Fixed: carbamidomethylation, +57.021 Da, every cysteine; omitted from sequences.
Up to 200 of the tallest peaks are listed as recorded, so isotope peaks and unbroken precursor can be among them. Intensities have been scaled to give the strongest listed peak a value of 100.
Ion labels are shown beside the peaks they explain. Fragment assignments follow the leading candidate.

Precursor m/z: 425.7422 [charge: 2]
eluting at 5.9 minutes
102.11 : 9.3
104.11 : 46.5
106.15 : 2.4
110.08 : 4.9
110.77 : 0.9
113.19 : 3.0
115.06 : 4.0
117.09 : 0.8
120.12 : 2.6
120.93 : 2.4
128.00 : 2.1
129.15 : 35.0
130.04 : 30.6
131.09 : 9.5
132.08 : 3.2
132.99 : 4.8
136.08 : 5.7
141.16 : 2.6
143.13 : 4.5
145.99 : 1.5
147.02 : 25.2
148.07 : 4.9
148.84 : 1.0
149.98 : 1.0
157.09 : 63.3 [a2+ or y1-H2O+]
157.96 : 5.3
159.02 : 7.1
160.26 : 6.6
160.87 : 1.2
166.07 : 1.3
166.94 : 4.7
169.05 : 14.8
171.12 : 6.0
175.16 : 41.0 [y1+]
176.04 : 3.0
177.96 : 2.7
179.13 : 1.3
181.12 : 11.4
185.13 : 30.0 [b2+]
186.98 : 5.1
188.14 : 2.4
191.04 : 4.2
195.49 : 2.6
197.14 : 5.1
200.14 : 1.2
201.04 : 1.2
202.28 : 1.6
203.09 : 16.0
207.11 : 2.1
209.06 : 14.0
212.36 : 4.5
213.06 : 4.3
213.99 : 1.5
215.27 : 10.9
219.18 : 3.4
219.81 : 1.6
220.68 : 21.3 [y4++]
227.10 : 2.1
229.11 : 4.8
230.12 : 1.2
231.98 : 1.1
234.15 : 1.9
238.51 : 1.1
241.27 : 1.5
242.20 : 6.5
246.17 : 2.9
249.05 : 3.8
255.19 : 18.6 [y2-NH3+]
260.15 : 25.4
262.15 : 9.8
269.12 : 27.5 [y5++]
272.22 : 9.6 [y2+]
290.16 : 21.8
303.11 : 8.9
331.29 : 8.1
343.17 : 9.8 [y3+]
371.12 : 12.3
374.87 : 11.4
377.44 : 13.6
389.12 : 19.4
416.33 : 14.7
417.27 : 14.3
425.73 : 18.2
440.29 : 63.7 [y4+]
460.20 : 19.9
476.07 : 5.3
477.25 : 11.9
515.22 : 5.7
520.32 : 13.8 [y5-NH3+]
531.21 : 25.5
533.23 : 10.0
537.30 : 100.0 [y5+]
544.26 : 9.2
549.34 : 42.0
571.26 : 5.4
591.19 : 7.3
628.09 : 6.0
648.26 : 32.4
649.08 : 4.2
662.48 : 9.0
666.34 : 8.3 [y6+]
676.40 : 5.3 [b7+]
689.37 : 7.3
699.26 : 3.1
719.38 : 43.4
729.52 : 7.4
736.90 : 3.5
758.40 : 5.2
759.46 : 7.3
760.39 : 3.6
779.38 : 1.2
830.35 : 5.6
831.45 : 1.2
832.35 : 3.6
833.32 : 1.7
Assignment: ALEPPAPR - 0.99
Calculated mass: 849.4709 Da
Mass error: -1.2 ppm
Intensity explained: 33%
Precursor neutral mass: 849.470 Da
Residues the ladder does not order: A1-L2

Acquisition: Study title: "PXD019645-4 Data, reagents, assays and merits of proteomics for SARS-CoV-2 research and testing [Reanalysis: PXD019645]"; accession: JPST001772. Protease for the digest: trypsin. Data acquired on Orbitrap Fusion Lumos. Fragments were measured at unit resolution, so match them within 0.5 m/z.